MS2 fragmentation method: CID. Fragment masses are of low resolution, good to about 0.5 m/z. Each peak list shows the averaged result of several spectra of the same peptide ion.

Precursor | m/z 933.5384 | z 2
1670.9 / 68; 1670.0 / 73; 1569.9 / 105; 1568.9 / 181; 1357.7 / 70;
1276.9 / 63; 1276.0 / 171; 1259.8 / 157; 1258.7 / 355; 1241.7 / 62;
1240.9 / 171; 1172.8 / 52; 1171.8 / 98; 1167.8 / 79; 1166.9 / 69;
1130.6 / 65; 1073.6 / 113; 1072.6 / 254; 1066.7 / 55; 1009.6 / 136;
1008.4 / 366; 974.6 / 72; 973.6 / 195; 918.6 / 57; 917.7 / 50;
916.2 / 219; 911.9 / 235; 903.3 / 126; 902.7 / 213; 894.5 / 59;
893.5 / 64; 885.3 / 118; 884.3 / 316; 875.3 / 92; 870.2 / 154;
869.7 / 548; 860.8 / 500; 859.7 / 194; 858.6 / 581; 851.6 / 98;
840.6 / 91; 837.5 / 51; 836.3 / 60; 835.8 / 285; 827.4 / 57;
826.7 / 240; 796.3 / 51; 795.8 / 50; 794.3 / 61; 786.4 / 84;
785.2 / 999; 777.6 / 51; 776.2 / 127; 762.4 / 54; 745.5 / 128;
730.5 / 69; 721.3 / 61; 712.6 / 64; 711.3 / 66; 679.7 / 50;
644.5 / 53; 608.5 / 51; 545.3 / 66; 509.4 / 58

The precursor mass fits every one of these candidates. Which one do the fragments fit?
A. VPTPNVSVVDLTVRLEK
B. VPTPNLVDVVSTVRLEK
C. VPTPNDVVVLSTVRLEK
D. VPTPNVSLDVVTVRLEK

A
Ion types: b and y; matched: 22 for A, 15 for B, 13 for C and 16 for D.

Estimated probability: 0.99
Identified fragments:
m/z 509.4: b5
m/z 545.3: y4
m/z 644.5: y5
m/z 745.5: y6
m/z 785.2: y14(2+)
m/z 794.3: b8
m/z 826.7: y15-18(2+)
m/z 835.8: y15(2+)
m/z 840.6: y7-18
m/z 858.6: y7
m/z 859.7: y7 iso1
m/z 860.8: b16(2+)
m/z 884.3: y16(2+)
m/z 893.5: b9
m/z 973.6: y8
m/z 974.6: y8 iso1
m/z 1008.4: b10
m/z 1009.6: b10 iso1
m/z 1072.6: y9
m/z 1073.6: y9 iso1
m/z 1171.8: y10
m/z 1172.8: y10 iso1
m/z 1258.7: y11
m/z 1259.8: y11 iso1
m/z 1357.7: y12
m/z 1568.9: y14
m/z 1569.9: y14 iso1
m/z 1670.0: y15
m/z 1670.9: y15 iso1